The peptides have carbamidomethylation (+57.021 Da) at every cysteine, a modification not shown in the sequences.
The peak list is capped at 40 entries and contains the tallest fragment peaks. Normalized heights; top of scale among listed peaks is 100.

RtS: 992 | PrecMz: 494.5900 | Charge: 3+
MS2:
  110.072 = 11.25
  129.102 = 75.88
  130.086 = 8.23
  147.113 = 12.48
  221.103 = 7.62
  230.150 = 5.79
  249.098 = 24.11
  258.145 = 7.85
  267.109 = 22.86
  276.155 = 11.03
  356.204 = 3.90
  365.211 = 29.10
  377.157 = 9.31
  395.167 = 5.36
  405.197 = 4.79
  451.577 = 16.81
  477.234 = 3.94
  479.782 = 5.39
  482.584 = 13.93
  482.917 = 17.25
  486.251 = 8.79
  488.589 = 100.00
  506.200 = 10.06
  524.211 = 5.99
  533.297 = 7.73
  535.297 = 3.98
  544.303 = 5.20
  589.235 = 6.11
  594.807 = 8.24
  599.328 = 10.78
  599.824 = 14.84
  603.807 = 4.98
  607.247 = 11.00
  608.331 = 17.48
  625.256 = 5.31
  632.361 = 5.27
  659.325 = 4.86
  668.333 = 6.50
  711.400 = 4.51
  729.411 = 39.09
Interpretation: EHQETKPVKEEK (0.99)
Monoisotopic mass: 1480.7522 Da
Backbone bonds with an ion: 11 of 11
Source protein: E3 ubiquitin-protein ligase RBBP6 (RBBP6, Q7Z6E9)
Observed mass: 1480.748 Da
Order not shown by the fragments: none
Explained peaks: imm. H at 110.072; y1-H2O at 129.102; y1-NH3 at 130.086; y1 at 147.113; int(TK) at 230.150; b2-H2O at 249.098; y2-H2O at 258.145; b2 at 267.109; y2 at 276.155; y6-H2O^2+ at 356.204; y6^2+ at 365.211; b3-H2O at 377.157; b3 at 395.167; y3 at 405.197; y11^3+ at 451.577; y8^2+ at 479.782; prec-H2O^3+ at 488.589; b4-H2O at 506.200; b4 at 524.211; y4 at 533.297; y9-H2O^2+ at 535.297; y9^2+ at 544.303; b10-H2O^2+ at 594.807; y10-H2O^2+ at 599.328; y10-NH3^2+ at 599.824; b10^2+ at 603.807; b5-H2O at 607.247; y10^2+ at 608.331; b5 at 625.256; y5 at 632.361; b11-H2O^2+ at 659.325; b11^2+ at 668.333; y6-H2O at 711.400; y6 at 729.411

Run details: In terms of species, the sample is from Homo sapiens. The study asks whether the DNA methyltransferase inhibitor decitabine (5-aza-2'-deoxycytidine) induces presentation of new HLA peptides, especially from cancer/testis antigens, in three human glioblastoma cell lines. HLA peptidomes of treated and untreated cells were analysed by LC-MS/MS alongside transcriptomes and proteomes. Conditions of this sample: material: glioblastoma cell line cells. The experiment used HCD for fragmentation.